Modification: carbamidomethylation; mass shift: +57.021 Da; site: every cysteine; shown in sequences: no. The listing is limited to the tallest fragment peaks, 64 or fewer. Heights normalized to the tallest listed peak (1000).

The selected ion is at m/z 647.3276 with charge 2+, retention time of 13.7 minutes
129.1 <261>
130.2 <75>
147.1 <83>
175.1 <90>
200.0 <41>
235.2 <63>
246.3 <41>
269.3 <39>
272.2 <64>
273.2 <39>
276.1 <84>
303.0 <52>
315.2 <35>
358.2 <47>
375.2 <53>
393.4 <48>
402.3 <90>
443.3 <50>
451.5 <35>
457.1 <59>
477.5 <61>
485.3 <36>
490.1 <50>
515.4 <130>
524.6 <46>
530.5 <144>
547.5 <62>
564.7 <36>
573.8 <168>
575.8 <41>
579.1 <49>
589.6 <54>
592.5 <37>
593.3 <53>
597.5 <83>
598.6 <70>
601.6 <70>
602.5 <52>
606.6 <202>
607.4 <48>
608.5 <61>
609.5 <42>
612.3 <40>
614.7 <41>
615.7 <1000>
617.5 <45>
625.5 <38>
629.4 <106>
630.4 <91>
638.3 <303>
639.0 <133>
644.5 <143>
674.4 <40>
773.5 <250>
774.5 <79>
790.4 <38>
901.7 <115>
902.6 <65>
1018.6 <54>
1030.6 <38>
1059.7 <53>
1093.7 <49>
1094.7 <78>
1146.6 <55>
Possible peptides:
  M(ox)SGTKEELVQR, secure, 99%
Modified residues: oxidation on M1 | Elemental formula: C52H92N16O20S | Precursor error: +0.9 ppm | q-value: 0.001 | From protein: Poly(ADP-ribose) polymerase and DNA-Ligase Zn-finger region domain-containing protein (TGME49_293510, A0A125YUF2) | Measured neutral mass: 1292.641 Da | Order not shown by the fragments: G3-T4, V9-Q10
Fragment assignments:
m/z 638.3: precursor-H2O++
m/z 773.5: y6
m/z 573.8: y10++
m/z 530.5: y9++
m/z 644.5: y5
m/z 515.4: y4
m/z 901.7: y7
m/z 175.1: y1
m/z 402.3: y3
m/z 774.5: y6 M+1
m/z 902.6: y7 M+1
m/z 235.2: b2
m/z 1146.6: y10
m/z 375.2: b4-H2O
m/z 1059.7: y9
m/z 451.5: y7++

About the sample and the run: Source species: Toxoplasma gondii. The enzyme used for digestion was trypsin. Spectra from Orbitrap Eclipse. The fragment scans are low resolution (about ±0.5 m/z).